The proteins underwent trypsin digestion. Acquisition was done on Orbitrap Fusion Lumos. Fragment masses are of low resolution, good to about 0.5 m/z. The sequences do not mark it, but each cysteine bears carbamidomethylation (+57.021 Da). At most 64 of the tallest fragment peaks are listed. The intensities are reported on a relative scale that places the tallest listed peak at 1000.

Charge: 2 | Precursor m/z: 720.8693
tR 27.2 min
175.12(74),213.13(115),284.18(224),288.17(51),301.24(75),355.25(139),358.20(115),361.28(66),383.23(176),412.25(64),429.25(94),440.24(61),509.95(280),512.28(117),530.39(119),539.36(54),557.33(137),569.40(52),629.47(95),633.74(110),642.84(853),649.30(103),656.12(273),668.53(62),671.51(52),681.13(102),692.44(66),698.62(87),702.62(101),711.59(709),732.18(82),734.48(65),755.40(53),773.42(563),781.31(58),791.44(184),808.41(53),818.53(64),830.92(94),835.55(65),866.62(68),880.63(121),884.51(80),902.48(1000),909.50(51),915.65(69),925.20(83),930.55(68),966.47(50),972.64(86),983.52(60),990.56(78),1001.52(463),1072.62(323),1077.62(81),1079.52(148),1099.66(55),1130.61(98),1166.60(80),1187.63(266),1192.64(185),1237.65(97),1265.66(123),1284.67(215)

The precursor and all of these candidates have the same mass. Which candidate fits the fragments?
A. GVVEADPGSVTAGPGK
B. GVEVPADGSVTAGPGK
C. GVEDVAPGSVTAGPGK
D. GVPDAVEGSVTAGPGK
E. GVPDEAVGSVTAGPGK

The answer is D, GVPDAVEGSVTAGPGK. A count of matched b and y ions gives 11 for A, 11 for B, 11 for C, 17 for D and 14 for E.

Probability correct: 99%
Fragment matches:
y(3)-17	284.18
y(3)	301.24
y(4)	358.20
y(5)	429.25
b(5)	440.24
y(6)-18	512.28
y(6)	530.39
b(6)	539.36
y(7)	629.47
y(14)^2	642.84
b(7)	668.53
y(15)^2	692.44
precursor-18^2	711.59
y(9)-18	755.40
y(9)	773.42
y(10)-18	884.51
y(10)	902.48
y(11)-18	983.52
y(11)	1001.52
y(12)	1072.62
y(13)	1187.63
b(14)	1237.65
y(14)	1284.67